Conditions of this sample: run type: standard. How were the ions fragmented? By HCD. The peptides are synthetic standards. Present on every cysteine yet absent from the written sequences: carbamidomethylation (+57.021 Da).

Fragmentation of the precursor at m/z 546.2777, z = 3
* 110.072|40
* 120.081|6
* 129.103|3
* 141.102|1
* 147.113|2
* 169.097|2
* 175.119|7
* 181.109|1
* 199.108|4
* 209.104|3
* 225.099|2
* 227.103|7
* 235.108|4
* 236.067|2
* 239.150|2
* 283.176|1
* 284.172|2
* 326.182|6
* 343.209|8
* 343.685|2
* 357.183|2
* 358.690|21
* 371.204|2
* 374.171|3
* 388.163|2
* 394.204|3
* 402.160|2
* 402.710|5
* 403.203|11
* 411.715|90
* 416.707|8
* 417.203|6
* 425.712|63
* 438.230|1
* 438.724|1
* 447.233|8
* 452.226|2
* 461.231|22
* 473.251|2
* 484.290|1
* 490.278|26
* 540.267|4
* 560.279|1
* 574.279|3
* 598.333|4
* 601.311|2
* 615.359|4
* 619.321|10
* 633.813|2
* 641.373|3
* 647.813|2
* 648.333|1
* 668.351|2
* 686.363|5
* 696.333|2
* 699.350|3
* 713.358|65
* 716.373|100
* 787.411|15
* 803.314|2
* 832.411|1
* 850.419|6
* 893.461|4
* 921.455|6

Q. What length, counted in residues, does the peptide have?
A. 14 residues long.

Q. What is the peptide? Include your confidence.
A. VRDINDHAPEFPAR
Confidence: 99%
Runners-up: none

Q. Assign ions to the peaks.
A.
- y1, 175.119
- y3, 343.209
- y4, 490.278
- y5, 619.321
- y6, 716.373
- y6++, 358.690
- y7, 787.411
- y11++, 633.813
- b3, 371.204
- b4, 484.290
- b5, 598.333
- b6, 713.358
- b6++, 357.183
- b7, 850.419
- b7++, 425.712
- b8, 921.455
- b8++, 461.231
- b10++, 574.279
- b11++, 647.813
- b12++, 696.333
- y3-NH3, 326.182
- y4-NH3, 473.251
- y5-H2O, 601.311
- y6-NH3, 699.350
- b2-NH3, 239.150
- b2-NH3++, 120.081
- b7-H2O, 832.411
- b7-H2O++, 416.707
- b7-NH3++, 417.203
- b8-H2O++, 452.226
- a8, 893.461
- int AP-CO, 141.102
- int AP, 169.097
- int HA-CO, 181.109
- int PE-CO, 199.108
- int HA, 209.104
- int PE, 227.103
- int PEF, 374.171
- Imm-H, 110.072

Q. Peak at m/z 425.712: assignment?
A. That peak, m/z 425.712, is b7++: the first 7 residues (VRDINDH), charge 2+.